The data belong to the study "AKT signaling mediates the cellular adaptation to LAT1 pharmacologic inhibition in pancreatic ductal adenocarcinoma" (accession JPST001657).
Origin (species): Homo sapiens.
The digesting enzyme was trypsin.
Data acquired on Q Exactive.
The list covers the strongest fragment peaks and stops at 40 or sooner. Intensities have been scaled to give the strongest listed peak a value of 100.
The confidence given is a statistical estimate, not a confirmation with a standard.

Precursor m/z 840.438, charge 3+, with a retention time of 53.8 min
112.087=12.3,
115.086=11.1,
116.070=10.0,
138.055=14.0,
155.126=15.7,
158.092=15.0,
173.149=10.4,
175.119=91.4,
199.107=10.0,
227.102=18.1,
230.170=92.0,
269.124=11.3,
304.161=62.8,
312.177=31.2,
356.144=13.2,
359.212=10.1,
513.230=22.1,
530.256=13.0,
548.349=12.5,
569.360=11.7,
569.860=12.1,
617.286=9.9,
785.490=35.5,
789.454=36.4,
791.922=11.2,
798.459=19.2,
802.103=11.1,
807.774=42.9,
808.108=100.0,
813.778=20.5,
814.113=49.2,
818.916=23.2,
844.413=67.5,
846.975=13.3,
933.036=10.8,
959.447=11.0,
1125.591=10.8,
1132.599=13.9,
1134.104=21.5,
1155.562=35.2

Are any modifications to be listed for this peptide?
Yes. Reportable: a TMT 6/10/11-plex tag on the N-terminus, a TMT 6/10/11-plex tag on K2 and phosphorylation on S3.

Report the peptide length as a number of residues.
17 residues long.

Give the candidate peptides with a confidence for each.
[TMT6plex]-EK[TMT6plex]S[Phospho]PVREPVDNLSPEER
Confidence: 99%
Runners-up: -

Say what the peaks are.
| m/z | ion |
|---|---|
| 808.108 | precursor-H3PO4+++ M+1 |
| 230.170 | whole tag |
| 175.119 | y_1 |
| 844.413 | y_7 |
| 304.161 | y_2 |
| 807.774 | precursor-H3PO4+++ |
| 789.454 | b_10-H3PO4++ |
| 785.490 | b_3-H3PO4 |
| 1155.562 | y_10 |
| 818.916 | y_14++ |
| 513.230 | y_4-NH3 |
| 227.102 | int(EP) |
| 158.092 | y_1-NH3 |
| 356.144 | int(PEE) |
| 530.256 | y_4 |
| 112.087 | immonium R-NH3 |
| 569.860 | b_6-H3PO4++ M+1 |
| 569.360 | b_6-H3PO4++ |
| 959.447 | y_8 |
| 359.212 | b_1 |
| 199.107 | int(EP-CO) |
| 617.286 | y_5 |

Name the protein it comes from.
Probable RNA-binding protein 23 (RBM23, Q86U06), residues 147 to 163.

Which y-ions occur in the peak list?
y1, y2, y4, y5, y7, y8, y10 and y14.